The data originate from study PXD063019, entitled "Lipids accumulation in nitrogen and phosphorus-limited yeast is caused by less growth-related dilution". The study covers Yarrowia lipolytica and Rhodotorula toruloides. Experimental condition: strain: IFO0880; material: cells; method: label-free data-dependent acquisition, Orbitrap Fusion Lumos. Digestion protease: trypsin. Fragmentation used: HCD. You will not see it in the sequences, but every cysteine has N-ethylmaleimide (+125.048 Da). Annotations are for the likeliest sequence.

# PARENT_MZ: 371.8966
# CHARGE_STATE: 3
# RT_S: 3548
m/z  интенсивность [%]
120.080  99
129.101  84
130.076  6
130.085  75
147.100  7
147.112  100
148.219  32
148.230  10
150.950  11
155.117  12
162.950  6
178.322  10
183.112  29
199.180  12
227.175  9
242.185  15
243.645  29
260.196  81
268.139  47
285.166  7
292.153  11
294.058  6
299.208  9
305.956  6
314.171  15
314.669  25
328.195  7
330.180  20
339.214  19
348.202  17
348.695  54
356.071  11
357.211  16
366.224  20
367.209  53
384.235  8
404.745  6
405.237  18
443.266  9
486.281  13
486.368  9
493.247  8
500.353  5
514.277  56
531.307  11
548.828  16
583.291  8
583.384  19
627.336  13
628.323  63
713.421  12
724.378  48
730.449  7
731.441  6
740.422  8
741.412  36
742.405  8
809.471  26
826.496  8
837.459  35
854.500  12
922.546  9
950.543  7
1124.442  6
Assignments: 147.112 y(1) +K | 260.196 y(2) +L | 486.368 y(4) +LL | 268.139 b(2) +[Gln->pyro-Glu]-QR | 367.209 b(3) +V | 514.277 b(4) +F | 628.323 b(5) +N | 314.669 b(5)^2 | 741.412 b(6) +L | 854.500 b(7) +L | 129.101 y(1)-18 | 130.085 y(1)-17 | 242.185 y(2)-18 | 583.384 y(5)-17 | 730.449 y(6)-17 | 724.378 b(6)-17 | 837.459 b(7)-17 | 950.543 b(8)-17 | 339.214 a(3) | 486.281 a(4) | 826.496 a(7) | 366.224 precursor-17^3 | 199.180 int LL-28 | 227.175 int LL | 120.080 immonium F
Peptide call: [Gln->pyro-Glu]-QRVFNLLLK - 99%
Chemical formula: C53H88N14O12 | Monoisotopic mass: 1112.6706 Da | Matched intensity: 65% | Cleavages seen: 7 of 8 | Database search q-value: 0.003 | Neutral mass: 1112.668 Da | Residues whose order the peaks leave open: Q1-R2